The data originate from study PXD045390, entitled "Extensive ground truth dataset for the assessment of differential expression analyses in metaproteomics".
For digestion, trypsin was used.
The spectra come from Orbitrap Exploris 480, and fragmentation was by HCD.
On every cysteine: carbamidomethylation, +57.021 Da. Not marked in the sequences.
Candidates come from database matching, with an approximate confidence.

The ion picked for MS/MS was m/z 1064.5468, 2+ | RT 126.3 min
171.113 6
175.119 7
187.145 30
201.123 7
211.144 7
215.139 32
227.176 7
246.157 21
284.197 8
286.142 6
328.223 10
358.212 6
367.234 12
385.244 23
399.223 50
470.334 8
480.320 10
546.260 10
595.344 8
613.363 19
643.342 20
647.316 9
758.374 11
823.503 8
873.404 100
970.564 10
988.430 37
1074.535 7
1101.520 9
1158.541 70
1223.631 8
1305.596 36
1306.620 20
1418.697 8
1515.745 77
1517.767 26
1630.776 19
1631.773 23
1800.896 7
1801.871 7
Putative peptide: TILGLDPLFGLDPETGQDAR
Conf.: high, 99%
Other candidates: none found
Chemical formula: C94H150N24O32; Monoisotopic mass: 2127.0848 Da; Mass error: -2.7 ppm; Explained intensity: 90%; Bond coverage: 15 of 19; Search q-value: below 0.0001; Neutral mass: 2127.079 Da; Order not shown by the fragments: T1-I2, P13-E14, G16-D18
Peak assignments:
internal LG 171.11
y1 175.12
a2 187.15
internal PL 211.14
b2 215.14
internal IL 227.18
y2 246.16
internal ILG 284.20
internal GLD 286.14
b3 328.22
internal PLF 358.21
b4-H2O 367.23
b4 385.24
internal LGLD 399.22
b5-H2O 480.32
y5 546.26
b6-H2O 595.34
b6 613.36
internal PLFGLD 643.34
y6 647.32
y14^2+ 758.37
b8 823.50
y8 873.40
b9 970.56
y9 988.43
y10 1101.52
y11 1158.54
y12 1305.60
y13 1418.70
y14 1515.75
y15 1630.78
y15 isotope 1631.77
y17 1800.90